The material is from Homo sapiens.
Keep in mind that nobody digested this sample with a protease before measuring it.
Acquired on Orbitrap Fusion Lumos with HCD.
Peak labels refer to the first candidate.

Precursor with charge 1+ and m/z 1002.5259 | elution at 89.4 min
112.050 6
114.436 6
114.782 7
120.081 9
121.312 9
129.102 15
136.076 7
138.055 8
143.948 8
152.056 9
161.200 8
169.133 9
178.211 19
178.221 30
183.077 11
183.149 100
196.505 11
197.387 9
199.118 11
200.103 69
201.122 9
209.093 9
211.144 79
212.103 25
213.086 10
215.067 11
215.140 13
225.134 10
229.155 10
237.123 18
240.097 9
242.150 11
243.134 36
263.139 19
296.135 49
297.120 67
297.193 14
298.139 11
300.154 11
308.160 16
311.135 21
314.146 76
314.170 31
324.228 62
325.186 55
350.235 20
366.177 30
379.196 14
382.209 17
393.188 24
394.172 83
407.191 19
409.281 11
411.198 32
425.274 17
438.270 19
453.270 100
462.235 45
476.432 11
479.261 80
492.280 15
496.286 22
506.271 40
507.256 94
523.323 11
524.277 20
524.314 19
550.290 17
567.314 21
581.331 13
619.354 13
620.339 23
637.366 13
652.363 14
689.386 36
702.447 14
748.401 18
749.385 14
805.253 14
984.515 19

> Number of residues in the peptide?
It has 9 residues.

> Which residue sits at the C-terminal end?
It is phenylalanine (F).

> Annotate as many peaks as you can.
{"F immonium": 120.081, "b2": 200.103, "y2": 237.123, "b3": 314.146, "internal LEA": 314.170, "internal PIL": 324.228, "internal NPI": 325.186, "b4-H2O": 393.188, "b4-NH3": 394.172, "b4": 411.198, "internal NPIL": 438.270, "internal PILE": 453.270, "a5": 496.286, "b5-H2O": 506.271, "b5-NH3": 507.256, "b5": 524.277, "b6-H2O": 619.354, "b6-NH3": 620.339, "b6": 637.366, "y6": 689.386, "b7-H2O": 748.401, "b7-NH3": 749.385, "precursor-H2O": 984.515}

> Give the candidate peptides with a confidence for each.
QANPILEAF
P(correct): 0.95

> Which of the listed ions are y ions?
y2 and y6.

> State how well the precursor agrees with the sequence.
Since the calculated m/z is 1002.5255, the error works out to +0.4 ppm.